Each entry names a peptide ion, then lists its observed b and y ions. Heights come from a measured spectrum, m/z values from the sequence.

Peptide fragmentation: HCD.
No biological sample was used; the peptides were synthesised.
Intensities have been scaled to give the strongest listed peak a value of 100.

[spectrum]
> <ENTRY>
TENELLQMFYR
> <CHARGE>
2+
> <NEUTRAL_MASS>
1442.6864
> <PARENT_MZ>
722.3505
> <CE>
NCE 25
| MZ | relative abundance | Ion |
| :--- | :--- | :--- |
| 175.119 | 15 | y1 |
| 231.098 | 48 | b2 |
| 338.182 | 22 | y2 |
| 345.140 | 11 | b3 |
| 474.183 | 33 | b4 |
| 485.251 | 27 | y3 |
| 587.267 | 22 | b5 |
| 607.305 | 8 | y9++ |
| 616.291 | 44 | y4 |
| 700.351 | 9 | b6 |
| 744.350 | 78 | y5 |
| 828.410 | 5 | b7 |
| 857.434 | 100 | y6 |
| 959.450 | 7 | b8 |
| 970.518 | 61 | y7 |
| 1099.560 | 25 | y8 |
| 1213.603 | 57 | y9 |

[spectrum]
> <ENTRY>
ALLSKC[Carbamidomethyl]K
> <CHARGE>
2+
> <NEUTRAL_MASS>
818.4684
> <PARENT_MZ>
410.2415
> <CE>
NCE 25
| MZ | relative abundance | Ion |
| :--- | :--- | :--- |
| 147.113 | 10 | y1 |
| 185.128 | 40 | b2 |
| 307.143 | 7 | y2 |
| 318.181 | 45 | y5++ |
| 374.723 | 32 | y6++ |
| 522.270 | 35 | y4 |
| 635.354 | 100 | y5 |

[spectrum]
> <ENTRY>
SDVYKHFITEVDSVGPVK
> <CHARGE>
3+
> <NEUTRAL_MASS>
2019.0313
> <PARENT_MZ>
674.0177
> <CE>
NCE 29
| MZ | relative abundance | Ion |
| :--- | :--- | :--- |
| 147.113 | 29 | y1 |
| 203.066 | 23 | b2 |
| 302.135 | 16 | b3 |
| 343.234 | 10 | y3 |
| 365.680 | 5 | b6++ |
| 400.255 | 47 | y4 |
| 439.214 | 27 | b7++ |
| 465.198 | 8 | b4 |
| 495.756 | 31 | b8++ |
| 499.324 | 17 | y5 |
| 515.774 | 7 | y10++ |
| 546.280 | 15 | b9++ |
| 586.356 | 31 | y6 |
| 610.801 | 36 | b10++ |
| 660.335 | 17 | b11++ |
| 701.383 | 70 | y7 |
| 714.380 | 26 | y13++ |
| 717.849 | 16 | b12++ |
| 730.352 | 13 | b6 |
| 761.365 | 5 | b13++ |
| 778.428 | 16 | y14++ |
| 800.451 | 57 | y8 |
| 859.959 | 35 | y15++ |
| 877.420 | 41 | b7 |
| 909.493 | 27 | y16++ |
| 929.494 | 36 | y9 |
| 937.470 | 9 | b17++ |
| 967.007 | 5 | y17++ |
| 990.504 | 21 | b8 |
| 1030.542 | 100 | y10 |
| 1091.552 | 7 | b9 |
| 1143.626 | 18 | y11 |
| 1220.595 | 5 | b10 |
| 1290.694 | 9 | y12 |

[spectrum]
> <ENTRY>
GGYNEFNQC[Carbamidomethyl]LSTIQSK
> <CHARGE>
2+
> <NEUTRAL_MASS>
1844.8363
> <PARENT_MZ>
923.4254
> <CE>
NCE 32
| MZ | relative abundance | Ion |
| :--- | :--- | :--- |
| 147.113 | 19 | y1 |
| 234.145 | 75 | y2 |
| 278.114 | 58 | b3 |
| 362.203 | 87 | y3 |
| 392.156 | 15 | b4 |
| 475.287 | 53 | y4 |
| 521.199 | 36 | b5 |
| 576.335 | 53 | y5 |
| 663.367 | 100 | y6 |
| 668.267 | 16 | b6 |
| 776.451 | 47 | y7 |
| 782.310 | 8 | b7 |
| 910.369 | 3 | b8 |
| 936.482 | 72 | y8 |
| 1064.541 | 36 | y9 |
| 1178.583 | 76 | y10 |
| 1325.652 | 58 | y11 |
| 1454.694 | 16 | y12 |
| 1568.737 | 7 | y13 |

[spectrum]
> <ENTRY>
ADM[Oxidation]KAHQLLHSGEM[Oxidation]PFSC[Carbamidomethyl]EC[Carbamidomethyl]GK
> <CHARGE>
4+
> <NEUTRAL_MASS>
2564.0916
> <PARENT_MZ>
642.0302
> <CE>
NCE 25
| MZ | relative abundance | Ion |
| :--- | :--- | :--- |
| 147.113 | 4 | y1 |
| 187.071 | 2 | b2 |
| 204.134 | 3 | y2 |
| 327.123 | 3 | y5++ |
| 334.107 | 2 | b3 |
| 364.165 | 6 | y3 |
| 370.639 | 6 | y6++ |
| 399.682 | 4 | b7++ |
| 456.224 | 2 | b8++ |
| 478.898 | 19 | b13+++ |
| 492.699 | 31 | y8++ |
| 493.208 | 23 | y4 |
| 527.910 | 100 | b14+++ |
| 560.261 | 5 | b15+++ |
| 566.217 | 3 | y9++ |
| 581.295 | 5 | b10++ |
| 609.284 | 4 | b16+++ |
| 638.294 | 28 | b17+++ |
| 653.238 | 20 | y5 |
| 670.298 | 3 | b6 |
| 717.843 | 27 | b13++ |
| 740.270 | 86 | y6 |
| 791.361 | 94 | b14++ |
| 887.339 | 7 | y7 |
| 913.422 | 6 | b16++ |
| 984.391 | 22 | y8 |

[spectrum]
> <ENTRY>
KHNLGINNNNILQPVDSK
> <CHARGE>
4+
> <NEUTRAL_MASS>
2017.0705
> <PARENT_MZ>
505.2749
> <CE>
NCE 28
| MZ | relative abundance | Ion |
| :--- | :--- | :--- |
| 147.113 | 2 | y1 |
| 234.145 | 17 | y2 |
| 247.148 | 1 | b4++ |
| 266.161 | 2 | b2 |
| 273.150 | 8 | y5++ |
| 275.658 | 1 | b5++ |
| 332.200 | 1 | b6++ |
| 335.846 | 1 | b9+++ |
| 349.172 | 12 | y3 |
| 373.860 | 6 | b10+++ |
| 380.204 | 2 | b3 |
| 389.222 | 3 | b7++ |
| 411.555 | 1 | b11+++ |
| 446.243 | 7 | b8++ |
| 448.240 | 5 | y4 |
| 449.249 | 1 | b12+++ |
| 493.288 | 3 | b4 |
| 503.265 | 24 | b9++ |
| 545.293 | 91 | y5 |
| 550.310 | 2 | b5 |
| 560.286 | 100 | b10++ |
| 616.828 | 44 | b11++ |
| 663.394 | 5 | b6 |
| 673.352 | 20 | y6 |
| 673.370 | 20 | b12++ |
| 737.400 | 2 | b13++ |
| 777.437 | 2 | b7 |
| 786.436 | 24 | y7 |
| 891.480 | 2 | b8 |
| 899.520 | 1 | y8 |
| 1005.522 | 1 | b9 |
| 1119.565 | 3 | b10 |

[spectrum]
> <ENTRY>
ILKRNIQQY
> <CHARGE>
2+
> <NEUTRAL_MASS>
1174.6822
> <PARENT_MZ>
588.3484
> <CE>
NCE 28
| MZ | relative abundance | Ion |
| :--- | :--- | :--- |
| 182.081 | 19 | y1 |
| 227.175 | 20 | b2 |
| 310.140 | 33 | y2 |
| 369.753 | 3 | b6++ |
| 433.782 | 20 | b7++ |
| 438.198 | 7 | y3 |
| 475.264 | 27 | y7++ |
| 497.811 | 67 | b8++ |
| 511.371 | 7 | b4 |
| 531.806 | 34 | y8++ |
| 551.282 | 1 | y4 |
| 625.414 | 9 | b5 |
| 665.325 | 1 | y5 |
| 738.498 | 34 | b6 |
| 821.426 | 16 | y6 |
| 866.557 | 100 | b7 |
| 949.521 | 45 | y7 |
| 1062.605 | 9 | y8 |